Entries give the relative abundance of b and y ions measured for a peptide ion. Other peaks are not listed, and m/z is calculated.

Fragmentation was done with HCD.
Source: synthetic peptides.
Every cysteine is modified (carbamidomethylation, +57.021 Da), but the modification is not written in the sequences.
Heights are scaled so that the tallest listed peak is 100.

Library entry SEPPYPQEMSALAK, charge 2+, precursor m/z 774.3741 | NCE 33
147.113	93	y1+
217.082	59	b2+
218.150	94	y2+
314.135	10	b3+
331.234	20	y3+
402.271	13	y4+
411.187	12	b4+
487.752	42	y9++
489.303	19	y5+
574.251	9	b5+
620.344	14	y6+
666.337	86	y12++
749.386	14	y7+
877.445	7	y8+
974.498	100	y9+
1137.561	18	y10+
1234.614	24	y11+

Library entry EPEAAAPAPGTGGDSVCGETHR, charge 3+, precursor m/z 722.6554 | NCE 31
175.119	38	y1+
227.103	6	b2+
300.148	6	y5++
356.145	3	b3+
380.164	4	y6++
413.226	9	y3+
427.182	10	b4+
429.698	1	y7++
473.214	4	y8++
498.219	10	b5+
542.268	2	y4+
559.238	1	y10++
569.257	12	b6+
587.749	2	y11++
599.290	10	y5+
638.273	5	y12++
666.309	4	b7+
666.784	6	y13++
715.310	100	y14++
737.346	3	b8+
750.828	7	y15++
759.320	27	y6+
799.355	34	y16++
834.399	4	b9+
834.873	20	y17++
858.389	3	y7+
891.421	1	b10+
945.421	11	y8+
970.432	1	y20++
992.468	1	b11+
1060.448	3	y9+
1106.511	1	b13+
1117.469	4	y10+
1174.491	6	y11+
1275.538	3	y12+
1332.560	4	y13+
1429.612	7	y14+
1500.650	1	y15+

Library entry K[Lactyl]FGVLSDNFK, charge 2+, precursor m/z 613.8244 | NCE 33
147.113	62	y1+
294.181	6	y2+
348.192	21	b2+
405.213	34	b3+
408.224	17	y3+
610.283	32	y5+
723.367	44	y6+
879.457	100	y8+
1026.526	35	y9+

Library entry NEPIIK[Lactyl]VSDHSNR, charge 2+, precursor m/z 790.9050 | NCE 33
175.119	14	y1+
244.093	32	b2+
289.162	5	y2+
341.146	36	b3+
376.194	11	y3+
454.230	16	b4+
507.752	8	y8++
513.253	72	y4+
564.294	25	y9++
567.314	8	b5+
620.836	5	y10++
628.280	11	y5+
669.362	67	y11++
715.312	66	y6+
733.884	1	y12++
767.430	4	b6+
814.380	82	y7+
1014.496	100	y8+
1127.580	78	y9+
1240.664	17	y10+
1337.717	53	y11+

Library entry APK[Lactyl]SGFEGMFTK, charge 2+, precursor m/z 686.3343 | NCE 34
147.113	51	y1+
169.097	23	b2+
248.160	42	y2+
369.213	100	b3+
395.229	35	y3+
456.245	10	b4+
502.231	6	y9++
526.269	8	y4+
583.291	22	y5+
650.816	9	y11++
712.333	15	y6+
859.402	9	y7+
916.423	27	y8+
1003.455	51	y9+
1203.571	8	y10+

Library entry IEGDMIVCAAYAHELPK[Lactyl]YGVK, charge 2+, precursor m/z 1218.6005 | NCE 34
147.113	18	y1+
243.134	21	b2+
300.155	9	b3+
303.203	17	y3+
415.182	44	b4+
466.266	34	y4+
546.223	39	b5+
659.307	13	b6+
763.435	100	y6+
876.519	21	y7+
1005.562	12	y8+
1142.620	22	y9+
1213.658	10	y10+
1447.758	11	y12+

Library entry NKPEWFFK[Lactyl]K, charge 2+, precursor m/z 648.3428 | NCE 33
147.113	11	y1+
235.124	1	b4++
243.145	10	b2+
340.198	1	b3+
347.229	23	y2+
469.241	1	b4+
475.232	1	b7++
494.297	21	y3+
527.274	11	y7++
575.290	1	b8++
591.321	6	y8++
641.366	18	y4+
655.320	1	b5+
802.388	2	b6+
827.445	26	y5+
949.457	2	b7+
956.488	11	y6+
1053.540	100	y7+
1149.573	1	b8+

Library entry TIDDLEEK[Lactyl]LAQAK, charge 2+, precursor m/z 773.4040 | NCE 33
147.113	15	y1+
215.139	54	b2+
218.150	24	y2+
330.166	24	b3+
346.208	24	y3+
417.246	61	y4+
445.193	28	b4+
530.330	37	y5+
558.277	3	b5+
687.320	7	b6+
730.446	33	y6+
816.362	2	b7+
859.488	47	y7+
988.531	64	y8+
1016.478	3	b8+
1101.615	27	y9+
1200.599	1	b10+
1216.642	24	y10+
1331.669	100	y11+
1444.753	1	y12+

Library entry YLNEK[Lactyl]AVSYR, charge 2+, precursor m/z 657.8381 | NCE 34
175.119	33	y1+
277.155	18	b2+
338.182	5	y2+
391.198	7	b3+
425.214	28	y3+
520.240	4	b4+
524.283	27	y4+
595.320	55	y5+
795.436	44	y6+
924.479	31	y7+
1038.521	100	y8+
1151.605	10	y9+

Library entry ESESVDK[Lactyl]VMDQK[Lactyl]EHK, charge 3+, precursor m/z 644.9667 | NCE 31
147.113	65	y1+
207.111	4	y3++
217.082	42	b2+
284.172	18	y2+
371.198	2	y5++
413.214	5	y3+
433.157	1	b4+
494.232	16	y7++
543.766	4	y8++
643.824	42	y9++
701.338	90	y10++
741.389	22	y5+
750.872	24	y11++
794.388	34	y12++
847.368	7	b7+
856.416	46	y6+
902.425	17	y14++
946.436	2	b8+
987.456	100	y7+
1086.525	32	y8+
1286.641	1	y9+
1401.668	4	y10+